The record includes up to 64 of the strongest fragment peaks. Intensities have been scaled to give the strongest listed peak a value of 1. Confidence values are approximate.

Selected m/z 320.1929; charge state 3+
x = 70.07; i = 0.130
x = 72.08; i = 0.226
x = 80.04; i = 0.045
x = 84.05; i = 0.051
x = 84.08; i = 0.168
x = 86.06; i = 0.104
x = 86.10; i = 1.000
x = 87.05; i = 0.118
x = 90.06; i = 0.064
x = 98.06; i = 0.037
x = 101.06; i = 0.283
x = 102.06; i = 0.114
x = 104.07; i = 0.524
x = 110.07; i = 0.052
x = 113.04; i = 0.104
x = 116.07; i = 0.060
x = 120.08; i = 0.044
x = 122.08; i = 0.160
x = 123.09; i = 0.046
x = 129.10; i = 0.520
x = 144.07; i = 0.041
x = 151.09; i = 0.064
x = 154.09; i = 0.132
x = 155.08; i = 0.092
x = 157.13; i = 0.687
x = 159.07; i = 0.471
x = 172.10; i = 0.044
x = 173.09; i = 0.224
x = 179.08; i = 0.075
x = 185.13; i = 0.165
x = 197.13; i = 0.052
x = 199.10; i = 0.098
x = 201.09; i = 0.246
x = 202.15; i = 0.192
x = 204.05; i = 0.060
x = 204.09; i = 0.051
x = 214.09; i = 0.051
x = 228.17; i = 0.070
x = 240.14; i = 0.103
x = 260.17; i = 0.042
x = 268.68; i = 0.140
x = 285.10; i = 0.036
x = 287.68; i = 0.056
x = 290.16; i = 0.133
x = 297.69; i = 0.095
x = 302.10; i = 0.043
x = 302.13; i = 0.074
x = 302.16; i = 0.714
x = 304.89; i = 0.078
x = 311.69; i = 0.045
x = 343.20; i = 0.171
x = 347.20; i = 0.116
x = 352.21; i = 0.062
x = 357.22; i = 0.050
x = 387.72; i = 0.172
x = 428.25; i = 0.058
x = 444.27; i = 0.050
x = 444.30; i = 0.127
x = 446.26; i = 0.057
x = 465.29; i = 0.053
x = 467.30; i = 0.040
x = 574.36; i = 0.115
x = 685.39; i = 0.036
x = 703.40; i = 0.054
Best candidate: ALAEKVKEA (prob. 0.99)
PTMs: none
Theoretical neutral mass: 957.5495 Da
Intensity explained: 40%
Cleavages seen: 7 of 8
Stretches of unproven order: K7-E8
Marked peaks: {"86.10": "imm L/I", "157.13": "a2", "201.09": "y2-H2O", "72.08": "imm V", "387.72": "y7²⁺", "343.20": "y6-H2O²⁺", "84.08": "imm K-NH3", "185.13": "b2", "347.20": "y3", "574.36": "y5", "102.06": "imm E", "228.17": "a3", "90.06": "y1", "352.21": "y6²⁺", "428.25": "y4-H2O", "446.26": "y4", "287.68": "y5²⁺", "703.40": "y6", "84.05": "imm E-H2O", "444.27": "y8²⁺", "357.22": "EKV internal", "685.39": "y6-H2O"}

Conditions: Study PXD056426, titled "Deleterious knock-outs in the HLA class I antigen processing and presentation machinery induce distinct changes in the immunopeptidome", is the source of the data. The sample was obtained from Homo sapiens. Experimental condition: strain: HAP1; material: cultured cells; extract: HLA class I immunopeptides (W6/32 immunoprecipitation). The samples were not digested with a protease. Instrument = Q Exactive HF; fragmentation = HCD.